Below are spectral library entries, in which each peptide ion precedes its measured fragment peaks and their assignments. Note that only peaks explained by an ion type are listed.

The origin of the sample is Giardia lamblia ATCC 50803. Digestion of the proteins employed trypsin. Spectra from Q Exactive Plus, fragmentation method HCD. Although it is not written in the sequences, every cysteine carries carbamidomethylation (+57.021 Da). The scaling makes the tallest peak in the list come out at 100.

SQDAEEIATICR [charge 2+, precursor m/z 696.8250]
101.071 4 imm. Q
102.055 4 imm. E
159.076 3 internal DA-CO
175.119 17 y1
187.071 11 internal DA
188.103 6 a2
198.088 6 b2-H2O
199.071 22 b2-NH3
201.087 6 internal AE
216.098 90 b2
241.082 3 internal EE-H2O
244.092 7 internal QD
259.092 6 internal EE
298.104 5 internal DAE-H2O
313.112 4 b3-H2O
314.098 19 b3-NH3
315.129 3 internal QDA
316.113 11 internal DAE
318.123 7 y2-NH3
330.129 5 internal AEE
331.124 69 b3
335.149 23 y2
374.165 5 a4
384.150 5 b4-H2O
385.135 11 b4-NH3
402.162 14 b4
431.203 3 y3-NH3
445.156 9 internal DAEE
448.233 23 y3
513.192 9 b5-H2O
514.174 5 b5-NH3
531.203 10 b5
549.281 47 y4
602.306 3 y5-H2O
603.295 3 y5-NH3
620.318 100 y5
642.235 7 b6-H2O
644.299 3 y11-H2O(2+)
660.249 10 b6
733.402 70 y6
756.309 2 b7-NH3
773.331 1 b7
844.439 6 y7-H2O
862.444 75 y7
973.484 7 y8-H2O
991.487 63 y8
1062.525 41 y9
1159.550 6 y10-H2O
1160.525 4 y10-NH3
1177.551 99 y10
Est. probability: 99%

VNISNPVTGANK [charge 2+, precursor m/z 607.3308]
84.081 20 imm. K-NH3
86.097 100 imm. L/I
87.056 10 imm. N
129.102 45 y1-H2O
130.087 9 y1-NH3
147.113 19 y1
186.123 8 a2
197.092 11 b2-NH3
214.119 83 b2
244.129 4 y2-NH3
261.156 7 y2
311.172 5 internal NPV
327.203 9 b3
389.212 9 y4
490.262 16 y5
540.276 4 internal PVTGAN
589.337 6 y6
686.384 42 y7
800.427 14 y8
887.458 36 y9
1000.541 14 y10
Est. probability: 99%

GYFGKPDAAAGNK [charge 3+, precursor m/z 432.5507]
101.071 1 internal AG-CO
115.087 2 internal AA-CO
120.081 34 imm. F
129.066 2 internal AG
129.102 96 y1-H2O
130.087 7 y1-NH3
136.076 77 imm. Y
143.081 3 internal AA
147.113 12 y1
186.124 35 internal GK
193.097 100 a2
213.087 3 internal PD
221.092 12 b2
244.129 2 y2-NH3
261.155 2 y2
284.124 3 internal PDA
301.151 1 y3-NH3
318.177 6 y3
333.193 4 internal FGK
355.161 3 internal PDAA
372.187 10 y8(2+)
389.214 9 y4
426.197 3 internal PDAAA
430.241 2 internal FGKP
436.235 6 y9(2+)
460.250 3 y5
464.747 5 y10(2+)
531.286 9 y6
538.280 13 y11(2+)
646.314 5 y7
725.360 2 y8-H2O
726.340 3 y8-NH3
743.368 54 y8
Est. probability: 99%

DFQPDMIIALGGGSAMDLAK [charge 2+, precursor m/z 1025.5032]
147.112 3 y1
185.129 3 internal IA
213.087 13 internal PD
218.149 5 y2
229.116 2 internal DL
235.108 48 a2
263.102 23 b2
331.235 6 y3
344.127 40 internal PDM
391.160 17 b3
446.261 12 y4
457.210 35 internal PDMI
570.294 6 internal PDMII
641.335 16 internal PDMIIA
648.339 5 y6
734.284 11 b6
735.372 4 y7
792.394 9 y8
847.367 5 b7
849.408 22 y9
885.953 4 y18-NH3(2+)
906.431 100 y10
1019.524 38 y11
1090.557 69 y12
1203.639 64 y13
1316.721 11 y14
1317.725 12 y14 13C
1659.845 50 y17
Est. probability: 99%

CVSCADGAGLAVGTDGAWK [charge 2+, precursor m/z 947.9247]
133.043 28 a1
147.113 19 y1
159.092 7 imm. W
169.097 16 internal VS-H2O
186.087 7 internal GAG
187.108 5 internal VS
217.082 5 internal TD
228.134 4 internal AVG
232.075 7 internal CA
232.111 100 a2
242.150 7 internal AGL
244.092 5 internal ADG
248.070 15 internal SC
260.106 53 b2
329.127 7 b3-H2O
333.191 17 y2
347.102 4 internal CAD
347.139 28 b3
434.134 13 internal SCAD
461.252 31 y4
576.276 7 y5
677.317 21 y6
734.348 81 y7
833.413 39 y8
904.454 48 y9
1017.528 6 y10
1074.562 47 y11
1145.585 13 y12
1202.614 39 y13
1317.650 31 y14
1388.683 23 y15
1548.718 16 y16
1635.741 30 y17
Est. probability: 99%